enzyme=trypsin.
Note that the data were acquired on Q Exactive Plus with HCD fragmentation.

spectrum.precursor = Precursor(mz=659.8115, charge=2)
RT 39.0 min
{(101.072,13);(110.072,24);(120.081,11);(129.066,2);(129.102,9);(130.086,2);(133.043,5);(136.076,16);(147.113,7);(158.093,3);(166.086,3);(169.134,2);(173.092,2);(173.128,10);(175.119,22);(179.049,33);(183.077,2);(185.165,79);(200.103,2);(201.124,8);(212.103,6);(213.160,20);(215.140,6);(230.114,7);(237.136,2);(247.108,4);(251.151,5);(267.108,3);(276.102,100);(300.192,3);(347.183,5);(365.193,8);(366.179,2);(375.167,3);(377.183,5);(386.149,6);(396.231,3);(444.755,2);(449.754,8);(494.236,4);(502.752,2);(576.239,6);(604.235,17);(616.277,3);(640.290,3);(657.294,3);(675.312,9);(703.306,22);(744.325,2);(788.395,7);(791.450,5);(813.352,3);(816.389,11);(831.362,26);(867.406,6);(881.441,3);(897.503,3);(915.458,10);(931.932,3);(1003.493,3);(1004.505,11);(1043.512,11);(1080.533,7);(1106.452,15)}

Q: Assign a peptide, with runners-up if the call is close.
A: VISSYEHVQPC[Carbamidomethyl] (99%)

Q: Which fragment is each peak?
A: 101.072 is imm Q; 110.072 is imm H; 133.043 is imm C(cam); 136.076 is imm Y; 173.128 is internal-IS-CO; 179.049 is y1; 185.165 is a2; 201.124 is internal-IS; 213.160 is b2; 237.136 is internal-HV; 267.108 is internal-EH; 276.102 is y2; 300.192 is b3; 365.193 is internal-HVQ; 366.179 is internal-EHV; 386.149 is y3-H2O; 494.236 is internal-EHVQ; 640.290 is y5; 788.395 is a7; 816.389 is b7; 915.458 is b8; 1043.512 is b9; 1106.452 is y9

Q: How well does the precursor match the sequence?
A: The computed m/z is 659.8084; the error is therefore +4.6 ppm.

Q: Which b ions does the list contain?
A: b2, b3, b7, b8 and b9.

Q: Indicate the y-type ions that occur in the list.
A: y1, y2, y5 and y9.

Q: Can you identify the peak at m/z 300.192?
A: At m/z 300.192 the ion is b3, which denotes the first 3 residues (VIS), charge 1+.